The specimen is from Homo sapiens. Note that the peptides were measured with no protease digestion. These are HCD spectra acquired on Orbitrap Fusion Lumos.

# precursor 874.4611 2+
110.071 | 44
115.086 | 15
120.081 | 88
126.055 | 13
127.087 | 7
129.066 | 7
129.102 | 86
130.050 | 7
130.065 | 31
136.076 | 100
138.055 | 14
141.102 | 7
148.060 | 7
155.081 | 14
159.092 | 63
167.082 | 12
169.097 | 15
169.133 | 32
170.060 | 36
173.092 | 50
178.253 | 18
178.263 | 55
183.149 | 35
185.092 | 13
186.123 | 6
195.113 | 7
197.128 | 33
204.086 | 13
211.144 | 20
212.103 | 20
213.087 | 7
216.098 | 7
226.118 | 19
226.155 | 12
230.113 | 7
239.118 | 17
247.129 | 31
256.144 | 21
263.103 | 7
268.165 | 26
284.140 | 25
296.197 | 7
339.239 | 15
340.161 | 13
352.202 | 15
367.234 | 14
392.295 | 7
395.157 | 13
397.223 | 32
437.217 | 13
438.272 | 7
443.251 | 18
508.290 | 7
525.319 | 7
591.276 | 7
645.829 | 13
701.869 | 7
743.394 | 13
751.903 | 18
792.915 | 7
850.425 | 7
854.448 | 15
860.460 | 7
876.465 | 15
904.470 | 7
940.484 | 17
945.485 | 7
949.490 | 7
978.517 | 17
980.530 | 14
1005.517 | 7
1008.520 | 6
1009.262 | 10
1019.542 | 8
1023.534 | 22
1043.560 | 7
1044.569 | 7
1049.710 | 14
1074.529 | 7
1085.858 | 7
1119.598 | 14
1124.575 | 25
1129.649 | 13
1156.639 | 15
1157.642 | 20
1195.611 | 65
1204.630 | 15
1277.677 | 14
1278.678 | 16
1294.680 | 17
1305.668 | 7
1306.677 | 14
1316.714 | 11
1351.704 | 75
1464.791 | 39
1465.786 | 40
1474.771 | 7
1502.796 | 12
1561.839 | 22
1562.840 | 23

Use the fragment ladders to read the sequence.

In neutral form, the 2+ precursor at m/z 874.4611 has a mass of 1746.908 Da.

y series, read from the C-terminus, beginning at water plus a proton (19.018):
y1 148.060: +129.042 = E
y2 247.129: +99.069 = V
y4 443.251: +196.122 = maybe P + V; order not shown
y 860.460: +417.209 = an unassigned stretch
y 1023.534: +163.074 = Y
y 1124.575: +101.041 = T
y 1195.611: +71.036 = A
y 1294.680: +99.069 = V
y 1351.704: +57.024 = G
y 1464.791: +113.087 = L/I
y 1561.839: +97.048 = P
From the final y ion to the whole peptide (MH+): 186.08 = W

b series from the N-terminal end, starting value H+ (1.007):
b2 284.140: +283.133 = maybe P + W; order not shown
b3 397.223: +113.083 = L/I
b 1044.569: +647.346 = an unassigned stretch
b 1305.668: +261.099 = maybe F + N; order not shown

Given the precursor mass, the b ion at 1044.569 and the y ion at 860.460 break bonds that are 156.11 apart: R

These steps get as far as WPLGVATYR[gap 261.099][gap 196.122]VE, leaving the gaps open. I and L are not distinguished.

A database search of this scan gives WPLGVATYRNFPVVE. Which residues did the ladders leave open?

The gap of 261.099 is NF, calculated 261.111.
The gap of 196.122 is PV, calculated 196.121.
Whole peptide: calculated 1746.909 Da, measured 1746.908.

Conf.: near certain
Assignments:
ion	m/z
imm(F)	120.081
y1-H2O	130.050
imm(Y)	136.076
y1	148.060
imm(W)	159.092
y2	247.129
a2	256.144
int PLG	268.165
b2	284.140
int PVV	296.197
int PLGV	367.234
b3	397.223
int PLGVA	438.272
y4	443.251
b12^2	701.869
y7	860.460
y8-H2O	1005.517
y8	1023.534
b9	1044.569
y9	1124.575
y10	1195.611
a11	1277.677
a11 isotope	1278.678
y11	1294.680
b11	1305.668
y12	1351.704
y13	1464.791
y13 isotope	1465.786
y14	1561.839
y14 isotope	1562.840